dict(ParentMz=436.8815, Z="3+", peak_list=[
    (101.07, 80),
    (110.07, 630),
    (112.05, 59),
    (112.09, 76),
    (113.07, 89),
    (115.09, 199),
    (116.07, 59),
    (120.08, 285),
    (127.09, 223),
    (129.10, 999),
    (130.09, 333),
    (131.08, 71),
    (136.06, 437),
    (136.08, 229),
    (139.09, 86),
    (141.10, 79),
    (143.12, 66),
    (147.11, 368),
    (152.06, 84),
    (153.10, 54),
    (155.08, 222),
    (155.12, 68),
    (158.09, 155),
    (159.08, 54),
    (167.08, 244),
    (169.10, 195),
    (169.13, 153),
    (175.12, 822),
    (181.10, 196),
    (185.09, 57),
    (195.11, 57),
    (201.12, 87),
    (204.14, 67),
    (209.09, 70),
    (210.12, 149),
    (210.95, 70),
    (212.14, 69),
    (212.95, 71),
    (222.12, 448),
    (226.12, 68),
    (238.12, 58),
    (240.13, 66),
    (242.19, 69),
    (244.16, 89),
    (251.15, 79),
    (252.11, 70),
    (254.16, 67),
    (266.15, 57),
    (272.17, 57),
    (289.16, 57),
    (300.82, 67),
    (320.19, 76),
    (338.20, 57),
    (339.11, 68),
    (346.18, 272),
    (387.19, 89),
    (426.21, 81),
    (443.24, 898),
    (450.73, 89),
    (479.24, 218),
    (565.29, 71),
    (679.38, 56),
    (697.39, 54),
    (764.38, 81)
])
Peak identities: 175.12 y1, 289.16 y2, 346.18 y3, 443.24 y4, 222.12 y4 2+, 242.19 b2, 158.09 y1-NH3, 426.21 y4-NH3, 697.39 b7-H3PO4, 226.12 int. APG, 112.09 immonium R-NH3
Sequence: KLSIADS[Phospho]APGNR (60%); alternatively KLS[Phospho]IADSAPGNR (40%)
Same sequence; the site is what is uncertain.
Measured neutral mass: 1307.623 Da

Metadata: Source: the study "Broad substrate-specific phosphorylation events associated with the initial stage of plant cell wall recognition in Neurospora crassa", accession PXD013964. Sample: Neurospora crassa. Experimental condition: strain: FGSC 2489; genotype: wild type; medium: Vogel's salts, pre-grown on 2% sucrose; treatment: D-galacturonic acid + L-rhamnose; dose: 1 mM each; time: 2 minute; extract: IMAC phosphopeptide enrichment. Digestion protease: trypsin. Instrument: Q Exactive.